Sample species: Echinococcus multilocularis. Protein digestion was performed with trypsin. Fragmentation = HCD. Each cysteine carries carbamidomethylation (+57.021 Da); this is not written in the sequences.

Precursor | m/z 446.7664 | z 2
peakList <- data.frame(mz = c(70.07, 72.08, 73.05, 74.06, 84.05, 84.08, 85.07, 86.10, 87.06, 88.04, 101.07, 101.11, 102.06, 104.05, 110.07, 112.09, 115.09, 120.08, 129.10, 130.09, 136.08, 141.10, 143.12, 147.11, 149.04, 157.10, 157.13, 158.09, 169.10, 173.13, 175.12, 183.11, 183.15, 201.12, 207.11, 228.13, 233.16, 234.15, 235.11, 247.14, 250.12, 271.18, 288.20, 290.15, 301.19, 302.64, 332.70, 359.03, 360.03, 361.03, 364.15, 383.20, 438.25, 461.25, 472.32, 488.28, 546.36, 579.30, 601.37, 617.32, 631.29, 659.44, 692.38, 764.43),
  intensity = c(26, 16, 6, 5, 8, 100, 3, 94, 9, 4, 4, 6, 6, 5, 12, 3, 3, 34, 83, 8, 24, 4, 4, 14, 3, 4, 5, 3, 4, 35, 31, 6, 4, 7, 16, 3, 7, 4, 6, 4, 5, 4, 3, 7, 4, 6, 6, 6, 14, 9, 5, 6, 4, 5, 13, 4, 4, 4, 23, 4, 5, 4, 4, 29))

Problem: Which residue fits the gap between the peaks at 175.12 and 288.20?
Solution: The step is 113.08; leucine or isoleucine (L/I) has residue mass 113.08 and matches it.

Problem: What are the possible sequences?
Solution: KYEALLR, probability 99%

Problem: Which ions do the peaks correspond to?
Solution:
| m/z | ion |
|---|---|
| 84.05 | imm E-H2O |
| 84.08 | imm K-NH3 |
| 86.10 | imm L/I |
| 101.11 | a1 |
| 102.06 | imm E |
| 112.09 | imm R-NH3 |
| 136.08 | imm Y |
| 158.09 | y1-NH3 |
| 175.12 | y1 |
| 271.18 | y2-NH3 |
| 288.20 | y2 |
| 301.19 | y5 2+ |
| 364.15 | int(YEA) |
| 438.25 | p-NH3 2+ |
| 472.32 | y4 |
| 601.37 | y5 |
| 764.43 | y6 |

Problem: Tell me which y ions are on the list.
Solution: y1, y2, y4, y5 and y6.

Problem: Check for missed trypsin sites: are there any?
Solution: 1 found, after K1.